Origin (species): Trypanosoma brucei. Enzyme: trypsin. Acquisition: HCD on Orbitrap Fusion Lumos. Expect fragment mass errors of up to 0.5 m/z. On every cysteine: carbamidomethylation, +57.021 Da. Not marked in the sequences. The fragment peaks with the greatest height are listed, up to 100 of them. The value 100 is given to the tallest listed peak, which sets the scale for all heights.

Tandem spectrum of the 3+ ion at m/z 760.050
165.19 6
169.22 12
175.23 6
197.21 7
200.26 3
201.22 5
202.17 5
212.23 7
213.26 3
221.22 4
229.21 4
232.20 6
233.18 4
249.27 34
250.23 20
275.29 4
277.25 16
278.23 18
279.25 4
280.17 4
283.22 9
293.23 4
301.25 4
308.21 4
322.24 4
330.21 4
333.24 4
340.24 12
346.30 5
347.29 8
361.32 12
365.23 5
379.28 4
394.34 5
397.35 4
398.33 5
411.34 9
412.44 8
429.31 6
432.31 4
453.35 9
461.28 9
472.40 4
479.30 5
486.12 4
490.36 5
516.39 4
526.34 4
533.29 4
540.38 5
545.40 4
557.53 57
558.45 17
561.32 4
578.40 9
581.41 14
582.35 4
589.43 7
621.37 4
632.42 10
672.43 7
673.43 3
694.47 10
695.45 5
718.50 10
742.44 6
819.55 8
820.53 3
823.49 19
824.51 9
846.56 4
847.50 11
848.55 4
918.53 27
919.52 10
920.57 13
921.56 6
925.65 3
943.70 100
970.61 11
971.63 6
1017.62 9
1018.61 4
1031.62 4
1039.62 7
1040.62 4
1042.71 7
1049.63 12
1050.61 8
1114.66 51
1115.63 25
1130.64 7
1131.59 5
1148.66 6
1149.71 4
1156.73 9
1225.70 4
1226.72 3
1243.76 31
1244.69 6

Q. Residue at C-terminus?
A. K = lysine.

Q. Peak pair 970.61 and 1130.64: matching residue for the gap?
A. That is a gap of 160.03, so it matches cysteine (C) with carbamidomethylation (residue mass 160.03).

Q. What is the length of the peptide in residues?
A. Peptide length = 19 residues.

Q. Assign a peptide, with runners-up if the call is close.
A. TTHIQLEFCVETFDPNAKK
ID confidence: 0.99

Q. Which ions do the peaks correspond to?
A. 275.29 -> y2; 346.30 -> y3; 557.53 -> y5; 672.43 -> y6; 819.55 -> y7; 920.57 -> y8; 1049.63 -> y9; 1148.66 -> y10; 340.24 -> b3; 453.35 -> b4; 581.41 -> b5; 694.47 -> b6; 823.49 -> b7; 970.61 -> b8; 1130.64 -> b9; 540.38 -> y5-NH3; 1031.62 -> y9-H2O; 322.24 -> b3-H2O; 175.23 -> a2; 558.45 -> y5 isotope; 582.35 -> b5 isotope; 673.43 -> y6 isotope; 695.45 -> b6 isotope; 820.53 -> y7 isotope; 824.51 -> b7 isotope; 921.56 -> y8 isotope; 971.63 -> b8 isotope; 1050.61 -> y9 isotope; 1131.59 -> b9 isotope; 1149.71 -> y10 isotope

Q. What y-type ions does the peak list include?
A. y2, y3, y5, y6, y7, y8, y9 and y10.

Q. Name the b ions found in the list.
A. b3, b4, b5, b6, b7, b8 and b9.